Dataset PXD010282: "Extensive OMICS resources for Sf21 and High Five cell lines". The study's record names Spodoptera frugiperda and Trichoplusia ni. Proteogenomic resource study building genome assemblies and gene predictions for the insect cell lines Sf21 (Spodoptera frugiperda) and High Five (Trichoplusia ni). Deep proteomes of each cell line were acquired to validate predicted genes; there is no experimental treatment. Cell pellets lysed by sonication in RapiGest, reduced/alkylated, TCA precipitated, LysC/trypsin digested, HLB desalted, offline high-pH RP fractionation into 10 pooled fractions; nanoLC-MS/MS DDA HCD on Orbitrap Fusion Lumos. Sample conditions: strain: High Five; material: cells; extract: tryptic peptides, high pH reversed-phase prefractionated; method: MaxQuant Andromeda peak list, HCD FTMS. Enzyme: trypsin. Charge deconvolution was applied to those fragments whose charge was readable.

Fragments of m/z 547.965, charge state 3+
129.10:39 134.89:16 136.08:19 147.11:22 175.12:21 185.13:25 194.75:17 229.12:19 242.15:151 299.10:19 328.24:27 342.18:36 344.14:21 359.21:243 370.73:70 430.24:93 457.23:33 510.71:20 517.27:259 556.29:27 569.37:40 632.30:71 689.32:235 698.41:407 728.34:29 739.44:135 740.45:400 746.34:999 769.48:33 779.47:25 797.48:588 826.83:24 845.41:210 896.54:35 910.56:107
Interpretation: KIIDVEVVGGDSAPSR
P(correct): 99%
Theoretical neutral mass: 1640.8733 Da
Bond coverage: 10 of 15
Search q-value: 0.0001
Source protein: Uncharacterized protein LOC113498982 isoform X1 (LOC113498982, A0A7E5W497)
Observed mass: 1640.873 Da
Assigned peaks: y8 746.34 | b7 797.48 | b6 698.41 | y5 517.27 | y3 359.21 | y7 689.32 | y9 845.41 | y4 430.24 | y6 632.30 | b5 569.37 | y3-NH3 342.18 | b8 896.54 | a7 769.48 | int IDVE 457.23 | b7-H2O 779.47 | int DVE 344.14 | y1 175.12